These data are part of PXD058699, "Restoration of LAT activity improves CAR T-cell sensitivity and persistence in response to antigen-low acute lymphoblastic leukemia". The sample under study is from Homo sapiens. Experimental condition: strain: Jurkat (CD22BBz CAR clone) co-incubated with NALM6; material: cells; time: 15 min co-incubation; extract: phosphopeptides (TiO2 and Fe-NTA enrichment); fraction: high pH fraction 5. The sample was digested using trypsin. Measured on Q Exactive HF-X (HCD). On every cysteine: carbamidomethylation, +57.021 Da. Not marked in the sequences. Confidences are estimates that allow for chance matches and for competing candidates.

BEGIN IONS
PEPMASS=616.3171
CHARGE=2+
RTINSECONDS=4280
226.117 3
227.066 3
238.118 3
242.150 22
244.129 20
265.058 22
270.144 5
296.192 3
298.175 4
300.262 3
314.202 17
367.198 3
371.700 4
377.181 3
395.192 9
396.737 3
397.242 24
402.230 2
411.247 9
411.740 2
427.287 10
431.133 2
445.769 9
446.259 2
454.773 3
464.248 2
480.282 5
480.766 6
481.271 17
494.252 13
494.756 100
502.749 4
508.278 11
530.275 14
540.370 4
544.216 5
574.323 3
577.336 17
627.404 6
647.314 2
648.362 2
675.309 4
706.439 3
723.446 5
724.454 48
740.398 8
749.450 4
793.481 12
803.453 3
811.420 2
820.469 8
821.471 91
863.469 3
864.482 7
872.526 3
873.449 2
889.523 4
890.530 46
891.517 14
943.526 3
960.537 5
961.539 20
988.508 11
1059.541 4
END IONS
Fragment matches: 314.202 is y2+, 427.287 is y3+, 540.370 is y4+, 627.404 is y5+, 724.454 is y6+, 988.508 is y8+, 494.756 is y8++, 1059.541 is y9+, 530.275 is y9++, 244.129 is b3+, 296.192 is y2-H2O+, 706.439 is y6-H2O+, 793.481 is y7-H3PO4+, 873.449 is y7-H2O+, 397.242 is y7-H3PO4++, 890.530 is y8-H3PO4+, 445.769 is y8-H3PO4++, 226.117 is b3-H2O+, 265.058 is int(PS[Phospho]), 298.175 is int(PSL), 574.323 is int(PSLLY), 675.309 is int(PS[Phospho]PSLL)
Candidate: TAAPS[Phospho]PSLLYK[Label:2H(4)]
Confidence: very high
Alternative assignments: none
Chemical formula: C53H83[2H]4N12O19P
Precursor mass error: -0.2 ppm
Share of listed intensity explained: 52%
Bond coverage: 7 of 10
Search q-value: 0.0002
Protein's organism: Homo sapiens
Observed mass: 1230.620 Da
Order not shown by the fragments: T1-A2, P4-S5, Y10-K11